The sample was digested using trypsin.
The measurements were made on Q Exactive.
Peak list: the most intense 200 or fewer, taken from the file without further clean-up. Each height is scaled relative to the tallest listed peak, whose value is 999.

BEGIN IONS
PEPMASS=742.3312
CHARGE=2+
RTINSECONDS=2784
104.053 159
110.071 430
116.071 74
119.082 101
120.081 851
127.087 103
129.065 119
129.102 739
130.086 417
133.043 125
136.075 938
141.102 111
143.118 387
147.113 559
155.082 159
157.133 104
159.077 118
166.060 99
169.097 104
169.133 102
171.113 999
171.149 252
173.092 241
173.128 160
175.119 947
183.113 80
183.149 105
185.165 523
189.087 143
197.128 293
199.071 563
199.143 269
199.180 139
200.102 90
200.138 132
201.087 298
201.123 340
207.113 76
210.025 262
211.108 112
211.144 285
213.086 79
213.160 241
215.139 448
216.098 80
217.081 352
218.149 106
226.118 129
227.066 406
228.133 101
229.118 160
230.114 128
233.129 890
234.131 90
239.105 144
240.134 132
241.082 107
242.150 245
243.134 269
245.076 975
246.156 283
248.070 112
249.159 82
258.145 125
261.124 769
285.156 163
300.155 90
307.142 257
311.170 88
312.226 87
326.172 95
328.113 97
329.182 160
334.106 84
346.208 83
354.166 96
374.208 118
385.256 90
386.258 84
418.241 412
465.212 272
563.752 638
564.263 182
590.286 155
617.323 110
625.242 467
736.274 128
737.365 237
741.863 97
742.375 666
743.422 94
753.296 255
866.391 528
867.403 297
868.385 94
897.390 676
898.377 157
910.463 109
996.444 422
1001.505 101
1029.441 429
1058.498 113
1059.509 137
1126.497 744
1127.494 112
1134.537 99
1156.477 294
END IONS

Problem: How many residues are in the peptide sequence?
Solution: 12 residues in total.

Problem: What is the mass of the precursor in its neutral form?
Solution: 1482.648 Da, the result of (m/z minus 1.00728) times 2.

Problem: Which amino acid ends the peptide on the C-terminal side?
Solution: That is lysine (K).

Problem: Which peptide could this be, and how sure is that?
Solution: {"EDLPYIQC(cam)GTC(cam)K": 0.99}

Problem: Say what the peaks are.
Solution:
y1-H2O: 129.10
y1-NH3: 130.09
imm(C(cam)): 133.04
imm(Y): 136.08
y1: 147.11
a2: 217.08
b2-H2O: 227.07
b2: 245.08
y2: 307.14
internal-DLP: 326.17
internal-LPY: 374.21
y4: 465.21
y9++: 563.75
y5: 625.24
y6-NH3: 736.27
y6: 753.30
y7: 866.39
y8: 1029.44
y9: 1126.50
y9 13C: 1127.49

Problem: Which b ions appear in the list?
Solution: b2.

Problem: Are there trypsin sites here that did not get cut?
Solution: None were missed.